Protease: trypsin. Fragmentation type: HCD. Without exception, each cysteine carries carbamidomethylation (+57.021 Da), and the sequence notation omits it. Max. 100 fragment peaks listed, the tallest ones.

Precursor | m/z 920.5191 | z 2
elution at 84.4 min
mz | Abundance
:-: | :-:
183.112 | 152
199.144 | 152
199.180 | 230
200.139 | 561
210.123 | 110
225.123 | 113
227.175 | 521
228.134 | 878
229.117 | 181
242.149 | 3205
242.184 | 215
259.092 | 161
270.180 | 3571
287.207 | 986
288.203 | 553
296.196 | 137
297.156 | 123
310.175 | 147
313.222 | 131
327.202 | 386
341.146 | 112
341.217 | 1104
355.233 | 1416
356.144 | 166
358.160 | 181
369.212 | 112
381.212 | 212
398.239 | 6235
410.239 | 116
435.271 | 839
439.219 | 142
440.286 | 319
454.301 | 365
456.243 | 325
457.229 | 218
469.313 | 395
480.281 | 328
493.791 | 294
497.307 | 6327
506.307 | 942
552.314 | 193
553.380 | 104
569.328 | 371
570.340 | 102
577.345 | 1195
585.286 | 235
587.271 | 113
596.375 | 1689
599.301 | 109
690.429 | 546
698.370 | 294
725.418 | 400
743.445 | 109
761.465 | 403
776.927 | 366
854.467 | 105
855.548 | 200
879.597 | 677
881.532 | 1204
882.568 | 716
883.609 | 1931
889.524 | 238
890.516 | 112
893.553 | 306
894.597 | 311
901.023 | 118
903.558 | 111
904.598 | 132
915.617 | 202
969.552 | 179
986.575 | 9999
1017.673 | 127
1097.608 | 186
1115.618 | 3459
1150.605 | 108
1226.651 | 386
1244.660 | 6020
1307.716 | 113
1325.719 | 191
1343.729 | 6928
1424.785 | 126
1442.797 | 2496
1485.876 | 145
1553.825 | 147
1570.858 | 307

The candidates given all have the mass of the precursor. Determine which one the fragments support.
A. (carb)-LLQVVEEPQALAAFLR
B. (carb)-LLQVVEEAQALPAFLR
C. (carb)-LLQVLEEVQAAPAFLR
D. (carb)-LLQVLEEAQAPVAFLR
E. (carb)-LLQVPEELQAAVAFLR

(A)
Series b and y, matched ions: 21 for A, 16 for B, 9 for C, 9 for D and 9 for E.

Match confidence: firm
Interpreted peaks: y(2) (288.203); y(3) (435.271); y(4) (506.307); y(5) (577.345); y(6) (690.429); y(7) (761.465); y(8) (889.524); y(9) (986.575); y(9) 2+ (493.791); y(10) (1115.618); y(11) (1244.660); y(12) (1343.729); y(13) (1442.797); y(14) (1570.858); b(2) (270.180); b(3) (398.239); b(4) (497.307); b(5) (596.375); b(6) (725.418); b(7) (854.467); b(10) (1150.605); y(9)-NH3 (969.552); y(10)-H2O (1097.608); y(11)-H2O (1226.651); y(12)-H2O (1325.719); y(13)-H2O (1424.785); y(14)-NH3 (1553.825); y(14)-H2O 2+ (776.927); b(3)-NH3 (381.212); b(4)-NH3 (480.281); a(2) (242.184); a(4) (469.313); internal-VV (199.144); internal-QV-CO (200.139); internal-QV (228.134); internal-VE (229.117); internal-LQ (242.149); internal-EE (259.092); internal-PQA (297.156); internal-QVV (327.202); internal-LQV (341.217); internal-EEP (356.144); internal-VEE (358.160); internal-PQAL (410.239); internal-LQVV (440.286); internal-QVVE (456.243); internal-VVEE (457.229); internal-PQALAA (552.314)